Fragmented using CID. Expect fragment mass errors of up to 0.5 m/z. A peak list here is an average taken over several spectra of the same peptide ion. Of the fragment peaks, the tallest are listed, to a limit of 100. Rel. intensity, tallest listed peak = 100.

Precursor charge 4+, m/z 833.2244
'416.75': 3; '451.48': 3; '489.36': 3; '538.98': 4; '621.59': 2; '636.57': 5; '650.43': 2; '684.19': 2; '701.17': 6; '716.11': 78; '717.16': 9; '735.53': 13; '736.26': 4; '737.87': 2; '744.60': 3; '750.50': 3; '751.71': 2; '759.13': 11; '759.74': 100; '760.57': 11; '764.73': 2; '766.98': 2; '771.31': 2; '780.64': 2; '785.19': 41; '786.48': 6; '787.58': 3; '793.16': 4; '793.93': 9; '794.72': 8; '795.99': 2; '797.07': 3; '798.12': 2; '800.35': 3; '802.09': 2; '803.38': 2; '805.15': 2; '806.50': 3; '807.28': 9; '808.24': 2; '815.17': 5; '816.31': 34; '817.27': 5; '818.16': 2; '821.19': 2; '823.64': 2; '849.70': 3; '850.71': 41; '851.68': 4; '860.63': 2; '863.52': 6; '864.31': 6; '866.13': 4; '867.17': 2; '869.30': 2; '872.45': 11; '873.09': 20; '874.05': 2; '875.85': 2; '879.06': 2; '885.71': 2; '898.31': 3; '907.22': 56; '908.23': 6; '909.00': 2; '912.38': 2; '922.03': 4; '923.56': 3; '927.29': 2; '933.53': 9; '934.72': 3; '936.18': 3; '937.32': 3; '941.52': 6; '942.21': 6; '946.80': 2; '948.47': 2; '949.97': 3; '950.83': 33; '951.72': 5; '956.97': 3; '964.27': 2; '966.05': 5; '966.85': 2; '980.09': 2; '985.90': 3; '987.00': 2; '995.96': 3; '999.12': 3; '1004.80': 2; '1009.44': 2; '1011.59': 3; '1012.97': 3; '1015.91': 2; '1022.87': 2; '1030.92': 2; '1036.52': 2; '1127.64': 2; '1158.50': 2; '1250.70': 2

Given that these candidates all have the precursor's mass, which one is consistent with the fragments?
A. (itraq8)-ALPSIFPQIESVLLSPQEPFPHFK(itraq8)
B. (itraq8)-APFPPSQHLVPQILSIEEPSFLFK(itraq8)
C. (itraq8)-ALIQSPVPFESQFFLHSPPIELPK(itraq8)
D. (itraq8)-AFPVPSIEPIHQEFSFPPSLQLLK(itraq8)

Option A.

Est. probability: 0.99
Fragment ions:
m/z 759.74: y(10)²⁺
m/z 716.11: y(9)²⁺
m/z 907.22: b(14)²⁺
m/z 850.71: b(13)²⁺
m/z 785.19: b(12)-H2O²⁺
m/z 816.31: y(11)²⁺
m/z 950.83: b(15)²⁺
m/z 735.53: y(3)
m/z 872.45: y(12)²⁺
m/z 793.93: b(12)²⁺
m/z 933.53: b(6)
m/z 786.48: b(5)
m/z 787.58: b(5) 13C
m/z 489.36: b(2)
m/z 934.72: b(6) 13C